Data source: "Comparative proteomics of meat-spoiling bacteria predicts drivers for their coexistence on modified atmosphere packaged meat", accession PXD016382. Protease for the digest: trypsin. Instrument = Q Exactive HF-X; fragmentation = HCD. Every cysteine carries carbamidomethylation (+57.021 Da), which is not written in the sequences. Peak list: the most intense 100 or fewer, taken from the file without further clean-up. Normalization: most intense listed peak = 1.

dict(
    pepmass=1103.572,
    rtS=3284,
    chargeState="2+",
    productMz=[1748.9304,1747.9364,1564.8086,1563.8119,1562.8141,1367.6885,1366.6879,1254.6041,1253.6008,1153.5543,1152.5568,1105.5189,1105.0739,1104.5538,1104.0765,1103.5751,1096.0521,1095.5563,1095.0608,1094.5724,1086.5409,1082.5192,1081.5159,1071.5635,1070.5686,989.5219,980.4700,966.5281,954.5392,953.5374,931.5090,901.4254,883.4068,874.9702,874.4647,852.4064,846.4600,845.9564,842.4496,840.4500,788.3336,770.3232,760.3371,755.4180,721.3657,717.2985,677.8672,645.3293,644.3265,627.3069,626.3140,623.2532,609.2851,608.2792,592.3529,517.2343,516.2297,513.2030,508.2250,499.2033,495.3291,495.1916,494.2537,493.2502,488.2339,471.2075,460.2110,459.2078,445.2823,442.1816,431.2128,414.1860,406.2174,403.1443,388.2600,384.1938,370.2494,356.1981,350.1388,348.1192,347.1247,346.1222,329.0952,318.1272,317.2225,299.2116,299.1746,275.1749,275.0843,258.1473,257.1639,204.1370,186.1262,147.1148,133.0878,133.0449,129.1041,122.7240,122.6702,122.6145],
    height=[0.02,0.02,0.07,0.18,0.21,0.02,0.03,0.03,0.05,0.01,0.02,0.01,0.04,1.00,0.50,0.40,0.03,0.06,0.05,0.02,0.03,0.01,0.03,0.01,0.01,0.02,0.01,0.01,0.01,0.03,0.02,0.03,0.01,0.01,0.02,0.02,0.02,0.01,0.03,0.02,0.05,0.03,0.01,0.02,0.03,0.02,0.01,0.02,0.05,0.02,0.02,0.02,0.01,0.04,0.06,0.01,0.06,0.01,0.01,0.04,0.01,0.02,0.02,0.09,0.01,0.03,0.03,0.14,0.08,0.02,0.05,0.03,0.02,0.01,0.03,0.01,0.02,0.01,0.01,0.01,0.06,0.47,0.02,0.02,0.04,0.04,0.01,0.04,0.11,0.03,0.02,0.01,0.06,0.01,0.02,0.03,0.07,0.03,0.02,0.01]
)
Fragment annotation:
mz,ion
1104.0765,precursor²⁺ 13C
346.1222,b3
1103.5751,precursor²⁺
1562.8141,y14
1563.8119,y14 13C
459.2078,b4
275.0843,b2
493.2502,y4
129.1041,y1-H2O
1564.8086,y14 13C2
186.1262,GK internal
1095.5563,precursor-NH3²⁺ 13C
516.2297,b5
347.1247,b3 13C
644.3265,b6
1095.0608,precursor-NH3²⁺
431.2128,a4
1253.6008,y11
499.2033,b5-NH3
608.2792,y5
275.1749,y2
299.2116,LGK internal
1366.6879,y12
133.0449,a1
258.1473,y2-NH3
953.5374,b9
1096.0521,precursor-NH3²⁺ 13C2
1254.6041,y11 13C
460.2110,b4 13C
721.3657,y6
1081.5159,y9
852.4064,y7
840.4500,b8
406.2174,y3
1748.9304,y16 13C
1152.5568,y10
329.0952,b3-NH3
1747.9364,y16
494.2537,y4 13C
442.1816,b4-NH3
257.1639,y2-H2O
874.4647,y16²⁺
846.4600,y15²⁺ 13C
1094.5724,precursor-H2O²⁺
370.2494,ALGK internal
1367.6885,y12 13C
318.1272,a3
626.3140,b6-H2O
645.3293,b6 13C
627.3069,y11²⁺
874.9702,y16²⁺ 13C
488.2339,a5
1082.5192,y9 13C
517.2343,b5 13C
299.1746,NAL internal
845.9564,y15²⁺
147.1148,y1
954.5392,b9 13C
609.2851,y5 13C
980.4700,y8
677.8672,b13²⁺
1153.5543,y10 13C
966.5281,y18²⁺
356.1981,NALG internal
Shortlist:
1. CNALGKPVITATQMLDSMQK, probability 99%
Modifications: only the fixed ones | Share of listed intensity explained: 66% | Bonds covered: 17 of 19 | Protein's organism: Carnobacterium divergens | Precursor neutral mass: 2205.129 Da